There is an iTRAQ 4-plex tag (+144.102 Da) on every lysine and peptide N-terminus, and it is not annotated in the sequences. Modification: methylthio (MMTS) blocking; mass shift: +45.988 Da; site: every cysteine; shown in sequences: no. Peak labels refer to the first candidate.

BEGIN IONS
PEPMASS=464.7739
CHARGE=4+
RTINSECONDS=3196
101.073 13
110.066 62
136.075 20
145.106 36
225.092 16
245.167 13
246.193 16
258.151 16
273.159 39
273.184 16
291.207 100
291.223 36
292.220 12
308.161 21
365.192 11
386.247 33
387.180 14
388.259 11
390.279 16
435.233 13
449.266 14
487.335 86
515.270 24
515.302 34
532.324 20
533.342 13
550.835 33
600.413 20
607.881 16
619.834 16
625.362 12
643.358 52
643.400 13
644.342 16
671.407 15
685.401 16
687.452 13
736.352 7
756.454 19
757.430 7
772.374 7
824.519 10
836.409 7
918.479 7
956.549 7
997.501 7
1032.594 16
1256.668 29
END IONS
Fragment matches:
mz,ion
487.335,y3
643.358,b4
515.302,b3
386.247,b2
550.835,y8²⁺
1256.668,b9
136.075,Imm-Y
600.413,y4
390.279,y2
619.834,b9-H2O²⁺
1032.594,b7
671.407,y10²⁺
435.233,internal HSLP
687.452,y5
824.519,y6
Peptide: QIEQIYLHSLPVK [99%]
Modifications: only the fixed ones
Molecular formula: C81[13C]6H142N20[15N]2O22
Calculated mass: 1855.0811 Da
Share of listed intensity explained: 39%
Cleavages seen: 9 of 12
Measured neutral mass: 1855.066 Da
Stretches of unproven order: Q1-I2, Y6-L7, V12-K13

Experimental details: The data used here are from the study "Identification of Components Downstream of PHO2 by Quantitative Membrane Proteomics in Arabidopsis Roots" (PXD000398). Sample: Arabidopsis thaliana. The study searched for proteins downstream of the ubiquitin-conjugating enzyme PHO2 in Arabidopsis roots. It used iTRAQ-labelled quantitative membrane proteomics, comparing wild type and the pho2 mutant under two phosphate growth conditions, with SCX-fractionated replicate sets. Experimental condition: material: root; fraction: SCX fraction 48. Enzymatic digestion was performed using trypsin. Spectra were acquired on TripleTOF 5600.